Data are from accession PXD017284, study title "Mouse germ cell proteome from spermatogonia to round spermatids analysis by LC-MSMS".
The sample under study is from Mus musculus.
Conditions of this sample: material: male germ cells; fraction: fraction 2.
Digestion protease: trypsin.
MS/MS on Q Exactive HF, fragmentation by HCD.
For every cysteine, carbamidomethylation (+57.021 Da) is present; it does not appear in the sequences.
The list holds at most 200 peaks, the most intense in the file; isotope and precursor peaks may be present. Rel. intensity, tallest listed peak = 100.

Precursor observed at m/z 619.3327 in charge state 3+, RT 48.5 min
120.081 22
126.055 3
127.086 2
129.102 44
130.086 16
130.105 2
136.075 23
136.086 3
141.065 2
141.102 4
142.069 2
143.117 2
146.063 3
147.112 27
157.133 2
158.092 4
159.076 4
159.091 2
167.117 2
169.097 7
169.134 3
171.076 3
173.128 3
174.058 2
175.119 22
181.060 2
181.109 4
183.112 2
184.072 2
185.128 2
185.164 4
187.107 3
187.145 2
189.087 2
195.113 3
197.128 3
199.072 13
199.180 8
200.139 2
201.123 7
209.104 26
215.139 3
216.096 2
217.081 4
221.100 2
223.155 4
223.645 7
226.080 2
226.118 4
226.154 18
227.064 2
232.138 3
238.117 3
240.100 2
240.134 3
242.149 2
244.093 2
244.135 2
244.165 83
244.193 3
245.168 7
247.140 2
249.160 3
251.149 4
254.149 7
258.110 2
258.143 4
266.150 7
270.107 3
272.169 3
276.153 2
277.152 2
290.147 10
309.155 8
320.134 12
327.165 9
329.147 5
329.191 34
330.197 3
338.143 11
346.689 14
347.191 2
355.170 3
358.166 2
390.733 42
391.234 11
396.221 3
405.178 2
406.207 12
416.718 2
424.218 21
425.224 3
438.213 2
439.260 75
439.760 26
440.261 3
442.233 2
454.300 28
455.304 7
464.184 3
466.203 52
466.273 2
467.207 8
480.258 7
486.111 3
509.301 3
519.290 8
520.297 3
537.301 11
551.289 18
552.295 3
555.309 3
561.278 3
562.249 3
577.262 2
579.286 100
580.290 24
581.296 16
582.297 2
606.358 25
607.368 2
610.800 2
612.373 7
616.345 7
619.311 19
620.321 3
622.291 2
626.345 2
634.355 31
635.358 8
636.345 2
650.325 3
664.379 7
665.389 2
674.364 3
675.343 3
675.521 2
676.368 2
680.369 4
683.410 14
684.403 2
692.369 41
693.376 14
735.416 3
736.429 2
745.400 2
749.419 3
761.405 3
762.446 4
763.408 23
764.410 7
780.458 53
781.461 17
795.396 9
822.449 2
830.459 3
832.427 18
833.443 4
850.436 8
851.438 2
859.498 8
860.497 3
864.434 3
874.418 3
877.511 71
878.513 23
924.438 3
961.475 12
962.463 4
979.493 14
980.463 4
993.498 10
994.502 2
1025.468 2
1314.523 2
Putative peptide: HAEQLLASEPPAGTPLPK
Posterior probability: 0.99
Calculated monoisotopic mass: 1854.9840 Da
Precursor mass error: -4.1 ppm
Cleavages seen: 14 of 17
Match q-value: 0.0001
Labelled peaks: y1-18 129.10 | y1-17 130.09 | y1-18 iso1 130.11 | internal AS-18 141.07 | internal PA-28 141.10 | y1 147.11 | internal LA-28 157.13 | internal AS 159.08 | internal PP-28 167.12 | internal PA 169.10 | a2 181.11 | internal LA 185.13 | internal SE-28 189.09 | internal PP 195.11 | internal SE-18 199.07 | b2 209.10 | internal SE 217.08 | internal PAG 226.12 | y2-18 226.15 | internal QL 242.15 | y2 244.17 | y2 iso1 245.17 | internal EQ 258.11 | internal PPA 266.15 | b5^2 290.15 | b3-18 320.13 | internal PAGT 327.17 | internal AEQ 329.15 | b3 338.14 | b6^2 346.69 | b6^2 iso1 347.19 | y8^2 390.73 | y8^2 iso1 391.23 | b8-18^2 416.72 | internal PPAGT 424.22 | internal PPAGT iso1 425.22 | y9^2 439.26 | y9^2 iso1 439.76 | y9^2 iso2 440.26 | y4 454.30 | y4 iso1 455.30 | b4 466.20 | b4 iso1 467.21 | internal PAGTPL 537.30 | a5 551.29 | a5 iso1 552.30 | b5-18 561.28 | b5 579.29 | b5 iso1 580.29 | b5 iso2 581.30 | b5 iso3 582.30 | y6 612.37 | a6 664.38 | b6-18 674.36 | b6-17 675.34 | y7 683.41 | b6 692.37 | b6 iso1 693.38 | a7 735.42 | b7-18 745.40 | y8-18 762.45 | b7 763.41 | b7 iso1 764.41 | y8 780.46 | y8 iso1 781.46 | a8 822.45 | b8-18 832.43 | b8 850.44 | b8 iso1 851.44 | y9-18 859.50 | y9-18 iso1 860.50 | y9 877.51 | y9 iso1 878.51 | b9-18 961.48 | b9-17 962.46